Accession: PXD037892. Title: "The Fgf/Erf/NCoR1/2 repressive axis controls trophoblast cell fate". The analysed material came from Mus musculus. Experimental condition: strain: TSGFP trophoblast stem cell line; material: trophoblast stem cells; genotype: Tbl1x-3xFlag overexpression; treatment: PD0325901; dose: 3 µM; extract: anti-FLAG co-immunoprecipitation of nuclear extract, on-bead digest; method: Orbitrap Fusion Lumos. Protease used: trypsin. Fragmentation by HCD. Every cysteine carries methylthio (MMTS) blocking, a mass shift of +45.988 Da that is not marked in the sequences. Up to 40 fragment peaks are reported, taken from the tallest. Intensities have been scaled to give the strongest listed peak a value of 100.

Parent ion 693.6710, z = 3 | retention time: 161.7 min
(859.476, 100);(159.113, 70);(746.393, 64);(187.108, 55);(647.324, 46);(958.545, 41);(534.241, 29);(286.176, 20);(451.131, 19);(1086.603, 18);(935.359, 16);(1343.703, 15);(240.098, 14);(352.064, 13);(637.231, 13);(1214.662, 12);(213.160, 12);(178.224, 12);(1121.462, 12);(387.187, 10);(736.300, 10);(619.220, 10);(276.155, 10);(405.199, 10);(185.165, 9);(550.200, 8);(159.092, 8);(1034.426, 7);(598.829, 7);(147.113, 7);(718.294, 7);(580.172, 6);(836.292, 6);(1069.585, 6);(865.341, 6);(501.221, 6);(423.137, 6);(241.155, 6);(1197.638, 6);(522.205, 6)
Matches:
1. SVVCSDVEQQVIVIEEEK	near certain
Modifications: only the fixed ones
Theoretical neutral mass: 2077.9912 Da
Share of listed intensity explained: 88%
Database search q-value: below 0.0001
From protein: Probable ATP-dependent RNA helicase DDX46 (Ddx46, Q569Z5)
Protein positions: 587-604
Measured neutral mass: 2077.991 Da
Ions assigned: 147.113 y1 | 159.113 a2 | 185.165 int(VI-CO) | 187.108 b2 | 213.160 int(VI) | 276.155 y2 | 286.176 b3 | 352.064 int(CSD) | 387.187 y3-H2O | 405.199 y3 | 451.131 int(VCSD) | 501.221 int(IEEE) | 522.205 b5 | 534.241 y4 | 598.829 y10-H2O++ | 619.220 b6-H2O | 637.231 b6 | 647.324 y5 | 718.294 b7-H2O | 736.300 b7 | 746.393 y6 | 859.476 y7 | 865.341 b8 | 958.545 y8 | 1069.585 y9-NH3 | 1086.603 y9 | 1121.462 b10 | 1197.638 y10-NH3 | 1214.662 y10 | 1343.703 y11